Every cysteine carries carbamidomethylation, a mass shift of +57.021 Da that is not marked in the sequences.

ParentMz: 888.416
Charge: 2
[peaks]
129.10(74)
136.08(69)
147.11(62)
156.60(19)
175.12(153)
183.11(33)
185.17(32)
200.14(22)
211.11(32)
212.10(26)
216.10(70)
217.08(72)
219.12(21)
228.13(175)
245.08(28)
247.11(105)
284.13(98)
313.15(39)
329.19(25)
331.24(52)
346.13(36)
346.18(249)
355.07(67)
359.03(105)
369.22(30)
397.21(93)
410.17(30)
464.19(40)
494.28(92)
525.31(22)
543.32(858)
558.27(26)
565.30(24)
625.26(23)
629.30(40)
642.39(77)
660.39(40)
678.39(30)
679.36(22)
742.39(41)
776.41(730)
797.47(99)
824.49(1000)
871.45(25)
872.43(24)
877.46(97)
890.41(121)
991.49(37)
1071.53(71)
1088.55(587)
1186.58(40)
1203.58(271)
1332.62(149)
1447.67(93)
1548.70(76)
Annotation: y1 +R = 175.12 | y4 +YGV = 494.28 | y6 +GQ = 679.36 | y7 +P = 776.41 | y8 +T = 877.46 | y9 +N = 991.49 | y10 +P = 1088.55 | y11 +S[+27.9949] = 1203.58 | y12 +E = 1332.62 | y13 +D = 1447.67 | y14 +T = 1548.70 | b2 +LN = 228.13 | b3 +T = 329.19 | y10-NH3 = 1071.53 | y11-NH3 = 1186.58 | b2-NH3 = 211.11 | a2 = 200.14 | int(PN) = 212.10 | int(NT) = 216.10 | int(TD) = 217.08 | int(DE) = 245.08 | int(PNT) = 313.15 | imm Y = 136.08
Peptide: LNTDES[+27.9949]PNTPGQYGVR - 0.90
Modifications: formylation on S6 | Theoretical neutral mass: 1774.8122 Da | Explained intensity: 45% | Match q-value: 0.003 | Measured neutral mass: 1774.817 Da | Residues the ladder does not order: L1-N2, G11-Q12, Y13-V15

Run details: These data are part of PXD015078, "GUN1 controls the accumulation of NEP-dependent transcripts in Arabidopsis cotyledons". Source species: Arabidopsis thaliana. The sample: strain: Col-0; genotype: wild type; material: seedlings (cotyledons); treatment: none (no lincomycin); time: 6 days after sowing; extract: soluble protein fraction. The protease used was trypsin. Measured on Q Exactive.